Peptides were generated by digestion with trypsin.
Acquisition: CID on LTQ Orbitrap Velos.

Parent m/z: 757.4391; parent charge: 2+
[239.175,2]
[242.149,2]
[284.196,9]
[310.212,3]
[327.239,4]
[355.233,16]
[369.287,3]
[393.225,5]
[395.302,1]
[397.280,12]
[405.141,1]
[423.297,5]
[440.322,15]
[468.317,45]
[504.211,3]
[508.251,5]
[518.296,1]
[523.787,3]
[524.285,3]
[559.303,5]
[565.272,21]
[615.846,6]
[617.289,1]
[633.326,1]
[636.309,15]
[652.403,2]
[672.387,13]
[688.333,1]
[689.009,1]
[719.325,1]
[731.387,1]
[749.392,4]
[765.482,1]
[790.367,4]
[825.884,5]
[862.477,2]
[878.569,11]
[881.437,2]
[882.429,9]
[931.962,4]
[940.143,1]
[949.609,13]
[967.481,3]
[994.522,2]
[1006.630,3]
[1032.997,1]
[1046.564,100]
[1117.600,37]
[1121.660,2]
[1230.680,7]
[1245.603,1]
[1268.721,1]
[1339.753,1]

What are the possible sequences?
GILIAPSLLAGDFAR
Confidence: 99%
Lower-ranked matches: nothing close

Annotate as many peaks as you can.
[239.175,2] unassigned
[242.149,2] int. LAG
[284.196,9] b3
[310.212,3] unassigned
[327.239,4] unassigned
[355.233,16] int. LLAG
[369.287,3] a4
[393.225,5] y3
[395.302,1] unassigned
[397.280,12] b4
[405.141,1] unassigned
[423.297,5] unassigned
[440.322,15] a5
[468.317,45] b5
[504.211,3] unassigned
[508.251,5] y4
[518.296,1] unassigned
[523.787,3] y10++
[524.285,3] y10++ iso1
[559.303,5] y11++
[565.272,21] y5
[615.846,6] y12++
[617.289,1] unassigned
[633.326,1] unassigned
[636.309,15] y6
[652.403,2] b7
[672.387,13] y13++
[688.333,1] unassigned
[689.009,1] unassigned
[719.325,1] unassigned
[731.387,1] y7-H2O
[749.392,4] y7
[765.482,1] b8
[790.367,4] unassigned
[825.884,5] unassigned
[862.477,2] y8
[878.569,11] b9
[881.437,2] unassigned
[882.429,9] unassigned
[931.962,4] unassigned
[940.143,1] unassigned
[949.609,13] b10
[967.481,3] unassigned
[994.522,2] unassigned
[1006.630,3] b11
[1032.997,1] unassigned
[1046.564,100] y10
[1117.600,37] y11
[1121.660,2] b12
[1230.680,7] y12
[1245.603,1] unassigned
[1268.721,1] b13
[1339.753,1] b14

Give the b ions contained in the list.
b3, b4, b5, b7, b8, b9, b10, b11, b12, b13 and b14.

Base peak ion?
That's y10 at m/z 1046.564, in other words the last 10 residues (PSLLAGDFAR), charge 1+.